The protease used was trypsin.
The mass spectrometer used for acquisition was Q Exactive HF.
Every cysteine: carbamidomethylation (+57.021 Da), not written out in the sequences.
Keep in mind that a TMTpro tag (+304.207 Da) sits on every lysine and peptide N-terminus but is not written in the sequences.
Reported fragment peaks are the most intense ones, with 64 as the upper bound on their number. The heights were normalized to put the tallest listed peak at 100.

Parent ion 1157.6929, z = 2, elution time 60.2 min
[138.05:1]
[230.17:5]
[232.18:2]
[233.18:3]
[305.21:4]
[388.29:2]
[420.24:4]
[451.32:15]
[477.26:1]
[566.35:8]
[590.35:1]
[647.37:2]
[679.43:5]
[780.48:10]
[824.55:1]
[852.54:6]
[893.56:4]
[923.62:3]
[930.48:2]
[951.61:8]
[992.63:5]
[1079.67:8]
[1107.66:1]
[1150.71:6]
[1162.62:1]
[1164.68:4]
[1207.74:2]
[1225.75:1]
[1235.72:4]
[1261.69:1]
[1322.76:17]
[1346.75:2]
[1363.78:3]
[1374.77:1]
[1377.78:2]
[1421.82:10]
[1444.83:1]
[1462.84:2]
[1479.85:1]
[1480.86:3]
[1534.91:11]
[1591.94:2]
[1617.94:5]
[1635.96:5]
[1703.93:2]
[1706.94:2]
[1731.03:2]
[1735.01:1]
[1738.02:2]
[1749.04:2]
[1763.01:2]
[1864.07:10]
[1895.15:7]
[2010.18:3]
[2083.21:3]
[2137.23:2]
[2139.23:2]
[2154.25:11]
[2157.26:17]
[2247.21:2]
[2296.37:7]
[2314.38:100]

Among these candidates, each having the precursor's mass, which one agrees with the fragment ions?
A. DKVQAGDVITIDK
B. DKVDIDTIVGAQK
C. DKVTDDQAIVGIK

DKVQAGDVITIDK, candidate A. Matching the b and y ions to the spectrum gives 24 for A, 8 for B and 8 for C.

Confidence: 99%
Peak labels:
m/z 451.32: y1
m/z 566.35: y2
m/z 679.43: y3
m/z 780.48: y4
m/z 893.56: y5
m/z 992.63: y6
m/z 1107.66: y7
m/z 1164.68: y8
m/z 1235.72: y9
m/z 1363.78: y10
m/z 1462.84: y11
m/z 1895.15: y12
m/z 420.24: b1
m/z 852.54: b2
m/z 951.61: b3
m/z 1079.67: b4
m/z 1150.71: b5
m/z 1207.74: b6
m/z 1322.76: b7
m/z 1421.82: b8
m/z 1534.91: b9
m/z 1635.96: b10
m/z 1749.04: b11
m/z 1864.07: b12
m/z 1346.75: y10-NH3
m/z 1444.83: y11-H2O
m/z 1617.94: b10-H2O
m/z 1731.03: b11-H2O
m/z 824.55: a2
m/z 923.62: a3
m/z 2314.38: parent
m/z 305.21: tag ion